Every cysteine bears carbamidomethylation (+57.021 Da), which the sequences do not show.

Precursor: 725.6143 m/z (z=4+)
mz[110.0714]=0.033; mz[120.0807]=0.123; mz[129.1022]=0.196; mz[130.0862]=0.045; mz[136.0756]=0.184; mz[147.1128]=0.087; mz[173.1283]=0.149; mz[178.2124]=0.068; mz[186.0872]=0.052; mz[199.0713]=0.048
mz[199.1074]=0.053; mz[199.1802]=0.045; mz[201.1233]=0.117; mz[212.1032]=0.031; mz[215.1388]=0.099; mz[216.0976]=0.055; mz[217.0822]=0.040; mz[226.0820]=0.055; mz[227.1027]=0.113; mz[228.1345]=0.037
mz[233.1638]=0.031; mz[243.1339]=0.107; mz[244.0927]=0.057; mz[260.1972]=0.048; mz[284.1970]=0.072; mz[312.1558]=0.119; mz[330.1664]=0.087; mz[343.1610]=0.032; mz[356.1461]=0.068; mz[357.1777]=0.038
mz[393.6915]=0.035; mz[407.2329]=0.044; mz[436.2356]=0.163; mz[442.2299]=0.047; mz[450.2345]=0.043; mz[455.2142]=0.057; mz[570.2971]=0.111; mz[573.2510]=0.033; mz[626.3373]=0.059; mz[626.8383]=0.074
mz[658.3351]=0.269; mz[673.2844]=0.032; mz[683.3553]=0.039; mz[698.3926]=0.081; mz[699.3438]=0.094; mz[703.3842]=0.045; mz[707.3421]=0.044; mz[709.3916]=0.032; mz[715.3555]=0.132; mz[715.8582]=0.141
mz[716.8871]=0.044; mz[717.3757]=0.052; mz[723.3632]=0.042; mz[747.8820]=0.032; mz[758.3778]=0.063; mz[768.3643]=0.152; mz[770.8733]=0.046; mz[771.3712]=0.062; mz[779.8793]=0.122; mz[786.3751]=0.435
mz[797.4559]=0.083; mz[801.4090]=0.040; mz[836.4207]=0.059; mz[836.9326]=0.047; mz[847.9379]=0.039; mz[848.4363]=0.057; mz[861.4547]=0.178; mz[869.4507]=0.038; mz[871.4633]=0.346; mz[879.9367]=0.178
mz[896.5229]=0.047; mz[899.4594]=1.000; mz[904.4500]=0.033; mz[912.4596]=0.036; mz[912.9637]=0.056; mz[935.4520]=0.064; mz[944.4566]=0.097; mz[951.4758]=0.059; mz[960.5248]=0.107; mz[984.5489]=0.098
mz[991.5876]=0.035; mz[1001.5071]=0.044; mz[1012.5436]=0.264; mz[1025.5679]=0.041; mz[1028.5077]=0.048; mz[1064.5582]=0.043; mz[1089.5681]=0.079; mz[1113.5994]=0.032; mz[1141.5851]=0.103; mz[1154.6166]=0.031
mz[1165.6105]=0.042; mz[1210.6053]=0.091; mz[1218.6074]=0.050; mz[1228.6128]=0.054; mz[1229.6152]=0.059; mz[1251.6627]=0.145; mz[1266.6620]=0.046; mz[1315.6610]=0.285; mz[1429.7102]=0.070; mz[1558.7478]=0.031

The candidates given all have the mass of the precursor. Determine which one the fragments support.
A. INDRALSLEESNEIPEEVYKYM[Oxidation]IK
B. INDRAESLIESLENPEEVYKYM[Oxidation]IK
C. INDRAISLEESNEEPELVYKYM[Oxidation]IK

B (INDRAESLIESLENPEEVYKYM[Oxidation]IK).

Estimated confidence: 0.99
Peaks accounted for: [(899.4594, "b(8)"), (786.3751, "b(7)"), (871.4633, "a(8)"), (1315.6610, "y(10)"), (658.3351, "y(10)++"), (1012.5436, "b(9)"), (129.1022, "y(1)-H2O"), (136.0756, "imm Y"), (861.4547, "y(6)"), (879.9367, "y(14)++"), (768.3643, "b(7)-H2O"), (173.1283, "internal SL-CO"), (1251.6627, "y(10)-CH4SO"), (715.8582, "y(11)++ 13C"), (715.3555, "y(11)++"), (779.8793, "y(12)++"), (312.1558, "internal ESL-H2O"), (201.1233, "internal SL"), (227.1027, "internal PE"), (570.2971, "b(5)"), (243.1339, "internal IE"), (960.5248, "y(7)"), (1141.5851, "b(10)"), (215.1388, "internal IE-CO"), (984.5489, "a(9)"), (944.4566, "y(15)++"), (699.3438, "b(6)"), (1210.6053, "b(11)-H2O"), (330.1664, "internal ESL"), (147.1128, "y(1)"), (797.4559, "y(6)-CH4SO"), (698.3926, "y(5)"), (1089.5681, "y(8)"), (626.8383, "y(10)-CH4SO++ 13C"), (1429.7102, "y(11)"), (356.1461, "internal PEE"), (935.4520, "y(15)-H2O++"), (758.3778, "a(7)"), (771.3712, "y(12)-NH3++"), (1229.6152, "b(11) 13C"), (626.3373, "y(10)-CH4SO++"), (836.4207, "y(13)++"), (848.4363, "y(14)-CH4SO++ 13C"), (244.0927, "internal EN"), (455.2142, "internal PEEV"), (912.9637, "y(15)-CH4SO++ 13C"), (226.0820, "internal EN-H2O"), (216.0976, "internal EN-CO"), (1228.6128, "b(11)"), (199.1074, "internal PE-CO"), (1218.6074, "y(9)"), (260.1972, "y(2)"), (199.0713, "internal ES-H2O"), (836.9326, "y(13)++ 13C"), (896.5229, "y(7)-CH4SO"), (770.8733, "y(12)-H2O++"), (130.0862, "y(1)-NH3"), (407.2329, "y(3)"), (450.2345, "b(8)++"), (1025.5679, "y(8)-CH4SO"), (217.0822, "internal ES"), (683.3553, "y(11)-CH4SO++"), (847.9379, "y(14)-CH4SO++"), (357.1777, "internal LEN"), (228.1345, "b(2)"), (912.4596, "y(15)-CH4SO++"), (393.6915, "b(7)++"), (747.8820, "y(12)-CH4SO++"), (343.1610, "b(3)"), (1113.5994, "a(10)"), (1154.6166, "y(9)-CH4SO"), (212.1032, "internal NP"), (1558.7478, "y(12)")]